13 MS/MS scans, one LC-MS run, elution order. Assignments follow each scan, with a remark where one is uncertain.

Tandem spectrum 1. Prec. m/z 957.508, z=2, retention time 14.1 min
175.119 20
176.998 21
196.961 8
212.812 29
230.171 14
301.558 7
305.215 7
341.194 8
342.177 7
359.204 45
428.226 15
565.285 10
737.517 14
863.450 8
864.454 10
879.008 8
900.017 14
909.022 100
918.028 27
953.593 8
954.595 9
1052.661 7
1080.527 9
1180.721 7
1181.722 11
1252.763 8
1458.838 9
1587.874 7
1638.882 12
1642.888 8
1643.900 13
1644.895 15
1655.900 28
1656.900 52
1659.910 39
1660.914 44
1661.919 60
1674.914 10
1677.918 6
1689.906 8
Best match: [TMTpro]-K[TMTpro]SEVQAHS[Phospho]PSR (confidence 0.99)
Assigned peaks:
175.119 20 y1
176.998 21 ?
196.961 8 ?
212.812 29 ?
230.171 14 ?
301.558 7 ?
305.215 7 whole tag
341.194 8 y3-18
342.177 7 y3-17
359.204 45 y3
428.226 15 y4-98
565.285 10 y5-98
737.517 14 b1
863.450 8 y8-98
864.454 10 ?
879.008 8 ?
900.017 14 ?
909.022 100 ?
918.028 27 ?
953.593 8 b3
954.595 9 b3 13C
1052.661 7 b4
1080.527 9 ?
1180.721 7 b5
1181.722 11 ?
1252.763 8 ?
1458.838 9 ?
1587.874 7 ?
1638.882 12 ?
1642.888 8 ?
1643.900 13 ?
1644.895 15 ?
1655.900 28 ?
1656.900 52 ?
1659.910 39 ?
1660.914 44 ?
1661.919 60 ?
1674.914 10 ?
1677.918 6 ?
1689.906 8 ?

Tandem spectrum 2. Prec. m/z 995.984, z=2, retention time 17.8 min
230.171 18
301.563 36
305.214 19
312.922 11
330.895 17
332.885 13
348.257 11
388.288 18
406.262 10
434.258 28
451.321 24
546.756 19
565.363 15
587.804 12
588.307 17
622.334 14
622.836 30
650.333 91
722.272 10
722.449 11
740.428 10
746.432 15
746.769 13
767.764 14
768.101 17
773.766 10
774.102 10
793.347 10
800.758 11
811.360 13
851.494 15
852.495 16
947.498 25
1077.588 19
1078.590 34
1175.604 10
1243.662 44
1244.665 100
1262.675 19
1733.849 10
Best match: [TMTpro]-ETDPS[Phospho]PEERDK[TMTpro] (confidence 0.99)
Assigned peaks:
230.171 18 ?
301.563 36 ?
305.214 19 whole tag
312.922 11 ?
330.895 17 ?
332.885 13 ?
348.257 11 ?
388.288 18 ?
406.262 10 a1
434.258 28 b1
451.321 24 y1
546.756 19 ?
565.363 15 ?
587.804 12 ?
588.307 17 ?
622.334 14 a3
622.836 30 ?
650.333 91 b3
722.272 10 ?
722.449 11 y3
740.428 10 ?
746.432 15 ?
746.769 13 ?
767.764 14 ?
768.101 17 ?
773.766 10 ?
774.102 10 ?
793.347 10 ?
800.758 11 ?
811.360 13 ?
851.494 15 y4
852.495 16 y4 13C
947.498 25 ?
1077.588 19 y6
1078.590 34 ?
1175.604 10 ?
1243.662 44 y8-98
1244.665 100 ?
1262.675 19 ?
1733.849 10 ?

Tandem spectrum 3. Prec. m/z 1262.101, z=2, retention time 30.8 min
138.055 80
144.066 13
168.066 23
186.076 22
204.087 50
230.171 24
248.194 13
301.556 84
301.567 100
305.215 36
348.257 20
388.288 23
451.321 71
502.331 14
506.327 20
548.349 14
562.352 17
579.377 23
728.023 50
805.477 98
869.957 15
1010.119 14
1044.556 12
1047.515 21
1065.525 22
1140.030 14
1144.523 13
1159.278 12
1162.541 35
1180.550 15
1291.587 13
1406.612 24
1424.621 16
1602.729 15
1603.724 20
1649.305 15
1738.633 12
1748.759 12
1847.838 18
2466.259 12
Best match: [TMTpro]-SRSSNNDDEDLT[Phospho]PEQK[TMTpro] (confidence 0.90)
Assigned peaks:
138.055 80 ?
144.066 13 ?
168.066 23 ?
186.076 22 ?
204.087 50 ?
230.171 24 ?
248.194 13 ?
301.556 84 ?
301.567 100 ?
305.215 36 whole tag
348.257 20 ?
388.288 23 ?
451.321 71 y1
502.331 14 ?
506.327 20 ?
548.349 14 b2
562.352 17 y2-17
579.377 23 y2
728.023 50 ?
805.477 98 y4
869.957 15 ?
1010.119 14 ?
1044.556 12 ?
1047.515 21 b7-18
1065.525 22 b7
1140.030 14 ?
1144.523 13 ?
1159.278 12 ?
1162.541 35 b8-18
1180.550 15 b8
1291.587 13 b9-18
1406.612 24 b10-18
1424.621 16 b10
1602.729 15 ?
1603.724 20 ?
1649.305 15 ?
1738.633 12 ?
1748.759 12 ?
1847.838 18 ?
2466.259 12 ?

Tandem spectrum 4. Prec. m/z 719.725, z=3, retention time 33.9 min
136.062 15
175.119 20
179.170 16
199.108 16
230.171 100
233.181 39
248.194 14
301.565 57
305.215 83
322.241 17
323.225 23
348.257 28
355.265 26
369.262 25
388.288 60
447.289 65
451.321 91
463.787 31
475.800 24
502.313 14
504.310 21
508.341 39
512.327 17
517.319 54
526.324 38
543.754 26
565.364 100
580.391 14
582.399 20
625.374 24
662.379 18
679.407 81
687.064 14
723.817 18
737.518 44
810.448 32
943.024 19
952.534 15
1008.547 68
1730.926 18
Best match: [TMTpro]-K[TMTpro]SS[Phospho]GTPTMNGGK[TMTpro] (confidence 0.85); or [TMTpro]-K[TMTpro]S[Phospho]SGTPTMNGGK[TMTpro] (confidence 0.10)
The fragments leave the site open.
Assigned peaks (first sequence):
136.062 15 ?
175.119 20 ?
179.170 16 ?
199.108 16 int(TP)
230.171 100 ?
233.181 39 ?
248.194 14 ?
301.565 57 ?
305.215 83 whole tag
322.241 17 ?
323.225 23 ?
348.257 28 ?
355.265 26 ?
369.262 25 b1^2
388.288 60 ?
447.289 65 b3-98^2
451.321 91 y1
463.787 31 ?
475.800 24 b4-98^2
502.313 14 ?
504.310 21 ?
508.341 39 y2
512.327 17 ?
517.319 54 ?
526.324 38 b5-98^2
543.754 26 ?
565.364 100 y3
580.391 14 ?
582.399 20 ?
625.374 24 b7-98^2
662.379 18 y4-17
679.407 81 y4
687.064 14 parent-98^3
723.817 18 ?
737.518 44 b1
810.448 32 y5
943.024 19 ?
952.534 15 ?
1008.547 68 y7
1730.926 18 ?

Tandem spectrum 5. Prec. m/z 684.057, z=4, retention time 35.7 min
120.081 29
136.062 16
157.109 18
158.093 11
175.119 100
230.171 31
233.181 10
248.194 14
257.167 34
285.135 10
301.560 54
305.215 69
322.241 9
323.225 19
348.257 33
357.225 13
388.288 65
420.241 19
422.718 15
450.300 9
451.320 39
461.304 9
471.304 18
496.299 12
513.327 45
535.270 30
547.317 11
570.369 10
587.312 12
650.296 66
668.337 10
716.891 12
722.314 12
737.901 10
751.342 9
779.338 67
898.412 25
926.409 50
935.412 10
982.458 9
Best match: [TMTpro]-DDDEFHK[TMTpro]S[Phospho]ESEDS[Phospho]IRR (confidence 0.90); or [TMTpro]-DDDEFHK[TMTpro]SES[Phospho]EDS[Phospho]IRR (confidence 0.10)
The fragments leave the site open.
Assigned peaks (first sequence):
120.081 29 immonium F
136.062 16 ?
157.109 18 y1-18
158.093 11 y1-17
175.119 100 y1
230.171 31 ?
233.181 10 ?
248.194 14 ?
257.167 34 y4-98^2
285.135 10 int(FH)
301.560 54 ?
305.215 69 whole tag
322.241 9 ?
323.225 19 ?
348.257 33 ?
357.225 13 ?
388.288 65 ?
420.241 19 b1
422.718 15 y7-98^2
450.300 9 ?
451.320 39 ?
461.304 9 ?
471.304 18 ?
496.299 12 ?
513.327 45 y4-98
535.270 30 b2
547.317 11 ?
570.369 10 int(HK[TMTpro])
587.312 12 ?
650.296 66 b3
668.337 10 ?
716.891 12 ?
722.314 12 ?
737.901 10 ?
751.342 9 a4
779.338 67 b4
898.412 25 a5
926.409 50 b5
935.412 10 ?
982.458 9 ?

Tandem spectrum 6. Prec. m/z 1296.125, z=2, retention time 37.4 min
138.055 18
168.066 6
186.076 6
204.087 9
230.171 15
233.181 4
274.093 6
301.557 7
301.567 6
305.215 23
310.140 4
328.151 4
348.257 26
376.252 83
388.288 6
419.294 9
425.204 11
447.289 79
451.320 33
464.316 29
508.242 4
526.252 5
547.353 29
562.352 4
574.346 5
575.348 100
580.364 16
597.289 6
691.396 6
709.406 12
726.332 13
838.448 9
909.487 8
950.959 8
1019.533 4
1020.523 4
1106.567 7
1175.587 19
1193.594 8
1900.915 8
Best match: [TMTpro]-AAQPPTETAESS[Phospho]QAEEEK[TMTpro] (confidence 0.85); or [TMTpro]-AAQPPTETAES[Phospho]SQAEEEK[TMTpro] (confidence 0.10)
The fragments leave the site open.
Assigned peaks (first sequence):
138.055 18 ?
168.066 6 ?
186.076 6 ?
204.087 9 ?
230.171 15 ?
233.181 4 ?
274.093 6 ?
301.557 7 ?
301.567 6 ?
305.215 23 whole tag
310.140 4 int(PTE-18)
328.151 4 int(PTE)
348.257 26 a1
376.252 83 b1
388.288 6 ?
419.294 9 a2
425.204 11 int(PPTE)
447.289 79 b2
451.320 33 y1
464.316 29 ?
508.242 4 ?
526.252 5 int(PPTET)
547.353 29 a3
562.352 4 y2-18
574.346 5 ?
575.348 100 b3
580.364 16 y2
597.289 6 int(PPTETA)
691.396 6 y3-18
709.406 12 y3
726.332 13 ?
838.448 9 y4
909.487 8 y5
950.959 8 ?
1019.533 4 y6-18
1020.523 4 y6-17
1106.567 7 y7-98
1175.587 19 ?
1193.594 8 y8-98
1900.915 8 ?

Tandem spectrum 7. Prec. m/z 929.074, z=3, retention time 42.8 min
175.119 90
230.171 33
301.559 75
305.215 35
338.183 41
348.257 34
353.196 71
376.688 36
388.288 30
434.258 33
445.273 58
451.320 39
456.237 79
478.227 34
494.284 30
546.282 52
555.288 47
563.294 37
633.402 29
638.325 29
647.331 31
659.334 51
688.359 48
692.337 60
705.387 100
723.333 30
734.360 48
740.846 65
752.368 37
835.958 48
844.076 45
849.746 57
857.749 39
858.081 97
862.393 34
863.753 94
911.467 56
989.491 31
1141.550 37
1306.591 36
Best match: [TMTpro]-ERDHS[Phospho]PTPSVFNS[Phospho]DEERYR (confidence 0.55); or [TMTpro]-ERDHS[Phospho]PTPS[Phospho]VFNSDEERYR (confidence 0.20); or [TMTpro]-ERDHS[Phospho]PT[Phospho]PSVFNSDEERYR (confidence 0.10); or [TMTpro]-ERDHSPT[Phospho]PSVFNS[Phospho]DEERYR (confidence 0.05)
The fragments leave the site open.
Assigned peaks (first sequence):
175.119 90 y1
230.171 33 ?
301.559 75 ?
305.215 35 whole tag
338.183 41 y2
348.257 34 ?
353.196 71 b3^2
376.688 36 y5^2
388.288 30 ?
434.258 33 b1
445.273 58 ?
451.320 39 ?
456.237 79 b5-98^2
478.227 34 ?
494.284 30 y3
546.282 52 ?
555.288 47 b7-98^2
563.294 37 ?
633.402 29 ?
638.325 29 ?
647.331 31 b9-98^2
659.334 51 ?
688.359 48 b3-17
692.337 60 ?
705.387 100 b3
723.333 30 ?
734.360 48 y5-18
740.846 65 y12-98^2
752.368 37 y5
835.958 48 ?
844.076 45 ?
849.746 57 ?
857.749 39 ?
858.081 97 ?
862.393 34 ?
863.753 94 ?
911.467 56 b5-98
989.491 31 ?
1141.550 37 ?
1306.591 36 ?

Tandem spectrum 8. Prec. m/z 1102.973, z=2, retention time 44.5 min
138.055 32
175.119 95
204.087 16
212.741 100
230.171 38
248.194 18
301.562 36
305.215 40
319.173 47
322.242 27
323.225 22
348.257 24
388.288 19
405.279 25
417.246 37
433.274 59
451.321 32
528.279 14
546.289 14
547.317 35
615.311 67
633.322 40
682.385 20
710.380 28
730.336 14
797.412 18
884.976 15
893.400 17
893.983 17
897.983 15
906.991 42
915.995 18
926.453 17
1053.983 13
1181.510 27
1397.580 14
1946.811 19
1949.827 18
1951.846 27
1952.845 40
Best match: [TMTpro]-QNYSESSNYDS[Phospho]ELER (confidence 0.95)
Assigned peaks:
138.055 32 ?
175.119 95 y1
204.087 16 ?
212.741 100 ?
230.171 38 ?
248.194 18 ?
301.562 36 ?
305.215 40 whole tag
319.173 47 ?
322.242 27 ?
323.225 22 ?
348.257 24 ?
388.288 19 ?
405.279 25 a1
417.246 37 y3
433.274 59 b1
451.321 32 ?
528.279 14 y4-18
546.289 14 y4
547.317 35 b2
615.311 67 y5-98
633.322 40 ?
682.385 20 a3
710.380 28 b3
730.336 14 y6-98
797.412 18 b4
884.976 15 ?
893.400 17 y7-98
893.983 17 ?
897.983 15 ?
906.991 42 ?
915.995 18 ?
926.453 17 b5
1053.983 13 parent-98^2
1181.510 27 y10-98
1397.580 14 y12-98
1946.811 19 ?
1949.827 18 ?
1951.846 27 ?
1952.845 40 ?

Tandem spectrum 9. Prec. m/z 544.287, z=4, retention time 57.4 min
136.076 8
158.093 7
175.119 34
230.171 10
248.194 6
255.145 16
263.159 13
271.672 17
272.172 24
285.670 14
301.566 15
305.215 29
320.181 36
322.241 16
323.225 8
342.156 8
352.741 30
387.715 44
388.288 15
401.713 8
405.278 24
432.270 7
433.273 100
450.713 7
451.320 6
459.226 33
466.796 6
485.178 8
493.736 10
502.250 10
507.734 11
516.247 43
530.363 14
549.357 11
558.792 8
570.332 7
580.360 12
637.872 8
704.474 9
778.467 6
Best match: [TMTpro]-QHS[Phospho]YDNILDK[TMTpro]PR (confidence 0.99)
Assigned peaks:
136.076 8 immonium Y
158.093 7 y1-17
175.119 34 y1
230.171 10 ?
248.194 6 ?
255.145 16 y2-17
263.159 13 ?
271.672 17 ?
272.172 24 y2
285.670 14 b2^2
301.566 15 ?
305.215 29 whole tag
320.181 36 b3-98^2
322.241 16 ?
323.225 8 ?
342.156 8 ?
352.741 30 y3^2
387.715 44 ?
388.288 15 ?
401.713 8 b4-98^2
405.278 24 a1
432.270 7 ?
433.273 100 b1
450.713 7 ?
451.320 6 ?
459.226 33 b5-98^2
466.796 6 y5^2
485.178 8 ?
493.736 10 ?
502.250 10 ?
507.734 11 ?
516.247 43 b6-98^2
530.363 14 int(K[TMTpro]P)
549.357 11 ?
558.792 8 ?
570.332 7 b2
580.360 12 y7^2
637.872 8 y8^2
704.474 9 y3
778.467 6 ?

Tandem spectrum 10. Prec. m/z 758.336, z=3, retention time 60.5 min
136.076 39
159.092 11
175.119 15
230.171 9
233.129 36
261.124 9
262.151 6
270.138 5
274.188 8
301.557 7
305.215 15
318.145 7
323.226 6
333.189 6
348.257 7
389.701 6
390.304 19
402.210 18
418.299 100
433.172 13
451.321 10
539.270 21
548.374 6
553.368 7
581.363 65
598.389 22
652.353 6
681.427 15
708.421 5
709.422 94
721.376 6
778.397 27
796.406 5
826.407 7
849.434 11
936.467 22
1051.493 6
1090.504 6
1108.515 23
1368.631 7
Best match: [TMTpro]-LYQPYGDS[Phospho]AGSLHS[Phospho]ASR (confidence 0.65); or [TMTpro]-LYQPY[Phospho]GDSAGSLHS[Phospho]ASR (confidence 0.30)
The fragments leave the site open.
Assigned peaks (first sequence):
136.076 39 immonium Y
159.092 11 ?
175.119 15 y1
230.171 9 ?
233.129 36 int(PY-28)
261.124 9 int(PY)
262.151 6 y2
270.138 5 y5-98^2
274.188 8 ?
301.557 7 ?
305.215 15 whole tag
318.145 7 int(PYG)
323.226 6 ?
333.189 6 y3
348.257 7 ?
389.701 6 ?
390.304 19 a1
402.210 18 y4-98
418.299 100 b1
433.172 13 int(PYGD)
451.321 10 ?
539.270 21 y5-98
548.374 6 ?
553.368 7 a2
581.363 65 b2
598.389 22 ?
652.353 6 y6-98
681.427 15 a3
708.421 5 ?
709.422 94 b3
721.376 6 ?
778.397 27 ?
796.406 5 y8-98
826.407 7 ?
849.434 11 ?
936.467 22 ?
1051.493 6 ?
1090.504 6 ?
1108.515 23 ?
1368.631 7 ?

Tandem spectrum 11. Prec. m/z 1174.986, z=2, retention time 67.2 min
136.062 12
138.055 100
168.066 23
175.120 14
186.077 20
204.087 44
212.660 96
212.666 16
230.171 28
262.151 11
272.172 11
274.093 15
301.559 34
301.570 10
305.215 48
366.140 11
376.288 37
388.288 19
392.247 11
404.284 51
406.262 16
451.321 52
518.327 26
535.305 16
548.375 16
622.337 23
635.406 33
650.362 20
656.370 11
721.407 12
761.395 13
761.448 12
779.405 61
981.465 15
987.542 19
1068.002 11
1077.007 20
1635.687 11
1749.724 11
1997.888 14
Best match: [TMTpro]-VNS[Phospho]SGES[Phospho]GGESDEFLQSR (confidence 0.35); or [TMTpro]-VNSS[Phospho]GES[Phospho]GGESDEFLQSR (confidence 0.35); or [TMTpro]-VNS[Phospho]S[Phospho]GESGGESDEFLQSR (confidence 0.20); or none of these (confidence 0.10)
The fragments leave the site open.
Assigned peaks (first sequence):
136.062 12 ?
138.055 100 ?
168.066 23 ?
175.120 14 y1
186.077 20 ?
204.087 44 ?
212.660 96 ?
212.666 16 ?
230.171 28 ?
262.151 11 y2
272.172 11 ?
274.093 15 ?
301.559 34 ?
301.570 10 ?
305.215 48 whole tag
366.140 11 ?
376.288 37 a1
388.288 19 ?
392.247 11 ?
404.284 51 b1
406.262 16 ?
451.321 52 ?
518.327 26 b2
535.305 16 ?
548.375 16 ?
622.337 23 ?
635.406 33 ?
650.362 20 y5
656.370 11 ?
721.407 12 ?
761.395 13 y6-18
761.448 12 ?
779.405 61 y6
981.465 15 y8
987.542 19 ?
1068.002 11 ?
1077.007 20 ?
1635.687 11 ?
1749.724 11 ?
1997.888 14 ?

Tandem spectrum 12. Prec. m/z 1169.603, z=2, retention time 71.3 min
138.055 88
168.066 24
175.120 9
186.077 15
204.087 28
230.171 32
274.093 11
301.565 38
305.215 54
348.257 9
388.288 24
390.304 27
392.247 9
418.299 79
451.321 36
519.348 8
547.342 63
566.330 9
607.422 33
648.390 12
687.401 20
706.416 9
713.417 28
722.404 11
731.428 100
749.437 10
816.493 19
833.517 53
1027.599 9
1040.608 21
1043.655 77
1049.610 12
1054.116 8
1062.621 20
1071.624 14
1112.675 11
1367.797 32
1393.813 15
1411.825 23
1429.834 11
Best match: [TMTpro]-LETT[Phospho]PTTS[Phospho]PLPERK[TMTpro] (confidence 0.95)
Assigned peaks:
138.055 88 ?
168.066 24 ?
175.120 9 ?
186.077 15 ?
204.087 28 ?
230.171 32 ?
274.093 11 ?
301.565 38 ?
305.215 54 whole tag
348.257 9 ?
388.288 24 ?
390.304 27 a1
392.247 9 ?
418.299 79 b1
451.321 36 y1
519.348 8 a2
547.342 63 b2
566.330 9 ?
607.422 33 y2
648.390 12 b3
687.401 20 ?
706.416 9 y10-98^2
713.417 28 ?
722.404 11 ?
731.428 100 b4-98
749.437 10 ?
816.493 19 y4-17
833.517 53 y4
1027.599 9 ?
1040.608 21 ?
1043.655 77 y6
1049.610 12 ?
1054.116 8 ?
1062.621 20 ?
1071.624 14 ?
1112.675 11 y7-98
1367.797 32 ?
1393.813 15 ?
1411.825 23 y10-98
1429.834 11 ?

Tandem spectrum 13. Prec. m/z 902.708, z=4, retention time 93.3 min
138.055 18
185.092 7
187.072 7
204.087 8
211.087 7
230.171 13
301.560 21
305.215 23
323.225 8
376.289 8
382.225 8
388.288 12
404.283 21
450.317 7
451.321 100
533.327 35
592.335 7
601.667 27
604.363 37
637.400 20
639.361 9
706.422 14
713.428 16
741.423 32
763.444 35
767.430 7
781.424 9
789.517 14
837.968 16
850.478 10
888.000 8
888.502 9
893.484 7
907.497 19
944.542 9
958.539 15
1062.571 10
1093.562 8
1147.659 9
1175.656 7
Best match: [TMTpro]-VEAHPENNRPIIQIPSSTEGEGSGS[Phospho]WK[TMTpro] (confidence 0.98)
Assigned peaks:
138.055 18 ?
185.092 7 int(PS)
187.072 7 int(EG)
204.087 8 ?
211.087 7 ?
230.171 13 ?
301.560 21 ?
305.215 23 whole tag
323.225 8 ?
376.289 8 a1
382.225 8 y4-98^2
388.288 12 ?
404.283 21 b1
450.317 7 ?
451.321 100 y1
533.327 35 b2
592.335 7 ?
601.667 27 b13^3
604.363 37 b3
637.400 20 y2
639.361 9 b14^3
706.422 14 y3-98
713.428 16 a4
741.423 32 b4
763.444 35 y4-98
767.430 7 ?
781.424 9 b11^2
789.517 14 ?
837.968 16 b12^2
850.478 10 y5-98
888.000 8 ?
888.502 9 ?
893.484 7 b13-17^2
907.497 19 y6-98
944.542 9 ?
958.539 15 b14^2
1062.571 10 ?
1093.562 8 y8-98
1147.659 9 ?
1175.656 7 ?

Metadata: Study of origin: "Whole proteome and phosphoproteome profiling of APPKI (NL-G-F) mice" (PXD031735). The sample was obtained from Mus musculus. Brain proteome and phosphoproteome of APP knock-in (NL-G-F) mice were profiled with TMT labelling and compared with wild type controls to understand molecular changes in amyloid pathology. Conditions of this sample: material: brain. Protein digestion was performed with trypsin. Acquisition details: instrument Q Exactive HF, fragmentation HCD.